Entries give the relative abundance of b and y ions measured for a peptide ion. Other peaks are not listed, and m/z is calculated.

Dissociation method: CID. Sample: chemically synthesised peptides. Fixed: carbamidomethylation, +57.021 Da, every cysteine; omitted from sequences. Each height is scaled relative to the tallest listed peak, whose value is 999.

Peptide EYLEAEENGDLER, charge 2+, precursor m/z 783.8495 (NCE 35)
293.113: 110 b2+
304.162: 90 y2+
406.197: 80 b3+
417.246: 150 y3+
516.733: 20 y9++
532.273: 120 y4+
535.240: 110 b4+
581.255: 60 y10++
589.294: 420 y5+
606.277: 130 b5+
637.797: 370 y11++
703.337: 539 y6+
719.328: 40 y12++
735.320: 190 b6+
832.380: 789 y7+
864.362: 130 b7+
961.422: 849 y8+
978.405: 90 b8+
1032.459: 999 y9+
1035.427: 40 b9+
1150.453: 70 b10+
1161.502: 440 y10+
1263.538: 50 b11+
1274.586: 130 y11+
1392.580: 70 b12+

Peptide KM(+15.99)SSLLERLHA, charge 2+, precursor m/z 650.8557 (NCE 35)
227.114: 40 y2+
276.138: 20 b2+
340.198: 20 y3+
481.260: 20 b8++
496.299: 90 y4+
513.291: 50 y9++
537.802: 20 b9++
563.286: 50 b5+
586.808: 390 y10++
606.332: 999 b10++
625.342: 140 y5+
676.370: 20 b6+
738.426: 110 y6+
805.412: 30 b7+
851.510: 50 y7+
938.542: 40 y8+
961.514: 20 b8+
1025.574: 140 y9+
1074.598: 50 b9+
1172.609: 70 y10+

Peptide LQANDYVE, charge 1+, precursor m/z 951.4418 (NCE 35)
410.192: 20 y3+
427.230: 40 b4+
525.219: 80 y4+
542.257: 200 b5+
639.262: 40 y5+
705.320: 450 b6+
710.299: 190 y6+
804.389: 999 b7+
838.358: 40 y7+

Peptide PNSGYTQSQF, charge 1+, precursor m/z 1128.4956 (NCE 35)
356.156: 30 b4+
381.177: 80 y3+
509.235: 90 y4+
519.220: 370 b5+
610.283: 240 y5+
620.267: 190 b6+
748.326: 759 b7+
773.346: 100 y6+
830.368: 70 y7+
835.358: 330 b8+
917.400: 300 y8+
963.417: 999 b9+
1031.443: 90 y9+

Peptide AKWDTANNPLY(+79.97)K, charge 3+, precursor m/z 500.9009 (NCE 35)
147.113: 10 y1+
200.139: 90 b2+
300.643: 689 y4++
301.650: 50 b5++
337.169: 50 b6++
357.665: 230 y5++
386.219: 50 b3+
390.142: 160 y2+
394.190: 100 b7++
414.686: 270 y6++
450.205: 80 y7++
451.212: 599 b8++
503.227: 10 y3+
556.280: 20 b10++
558.242: 30 y9++
600.279: 999 y4+
602.293: 80 b5+
651.282: 180 y10++
673.330: 150 b6+
677.795: 20 b11++
714.322: 150 y5+
715.329: 60 y11++
787.373: 90 b7+
828.365: 60 y6+
901.416: 110 b8+

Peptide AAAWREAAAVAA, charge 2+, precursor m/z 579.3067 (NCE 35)
260.160: 30 y3+
331.198: 20 y4+
402.235: 20 y5+
414.212: 20 b8++
449.730: 120 b9++
499.264: 999 b10++
508.270: 10 y10++
534.783: 460 b11++
543.788: 10 y11++
556.299: 20 b5+
685.342: 10 b6+
756.379: 40 b7+
758.416: 10 y8+
827.416: 70 b8+
898.453: 170 b9+
997.521: 210 b10+

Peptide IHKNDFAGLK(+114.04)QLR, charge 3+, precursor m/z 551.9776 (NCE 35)
175.119: 30 y1+
251.150: 100 b2+
288.203: 40 y2+
329.703: 30 y4++
378.195: 20 b6++
379.245: 10 b3+
386.245: 60 y5++
413.714: 50 b7++
414.756: 120 y6++
416.262: 110 y3+
442.225: 20 b8++
450.275: 50 y7++
493.288: 30 b4+
498.767: 80 b9++
523.809: 999 y8++
581.322: 10 y9++
608.315: 60 b5+
619.836: 60 b10++
638.344: 30 y10++
658.399: 160 y4+
683.865: 50 b11++
702.391: 500 y11++
740.407: 70 b12++
755.383: 30 b6+
770.921: 60 y12++
771.484: 50 y5+
826.421: 40 b7+
828.505: 100 y6+
883.442: 20 b8+
899.542: 30 y7+
996.526: 10 b9+
1046.611: 10 y8+